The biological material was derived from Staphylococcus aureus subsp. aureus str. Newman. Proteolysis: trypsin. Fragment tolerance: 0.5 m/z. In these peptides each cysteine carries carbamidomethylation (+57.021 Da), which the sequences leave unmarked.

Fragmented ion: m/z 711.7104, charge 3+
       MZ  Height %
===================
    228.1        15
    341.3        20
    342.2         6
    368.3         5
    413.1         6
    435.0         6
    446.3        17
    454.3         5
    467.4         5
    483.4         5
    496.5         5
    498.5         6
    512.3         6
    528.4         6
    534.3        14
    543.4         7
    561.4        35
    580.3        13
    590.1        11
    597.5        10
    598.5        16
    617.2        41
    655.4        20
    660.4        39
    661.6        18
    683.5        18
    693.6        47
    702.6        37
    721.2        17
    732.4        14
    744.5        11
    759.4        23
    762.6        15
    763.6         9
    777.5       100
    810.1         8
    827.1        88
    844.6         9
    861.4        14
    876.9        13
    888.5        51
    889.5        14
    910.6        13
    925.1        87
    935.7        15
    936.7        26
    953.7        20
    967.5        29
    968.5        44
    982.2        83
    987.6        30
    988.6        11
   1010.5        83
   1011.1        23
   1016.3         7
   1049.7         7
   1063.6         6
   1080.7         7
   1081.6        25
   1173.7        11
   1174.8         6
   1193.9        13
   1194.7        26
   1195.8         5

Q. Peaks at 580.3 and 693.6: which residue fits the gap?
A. Gap of 113.3 observed, consistent with residue mass 113.1 for leucine or isoleucine (L/I).

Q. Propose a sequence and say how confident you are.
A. LGGGPVVIMMDATSIAHQGLR(+10.01)
Conf.: secure

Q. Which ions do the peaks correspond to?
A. 228.1: b3, 446.3: y8++, 483.4: y4, 580.3: b7, 590.1: y11++, 617.2: y17+++, 655.4: y12++, 693.6: b8, 721.2: y13++, 777.5: y14++, 827.1: y15++, 876.9: y16++, 925.1: y17++, 953.7: y18++, 982.2: y19++, 1010.5: y20++, 1063.6: y10

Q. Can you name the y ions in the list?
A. y4, y8, y10, y11, y12, y13, y14, y15, y16, y17, y18, y19 and y20.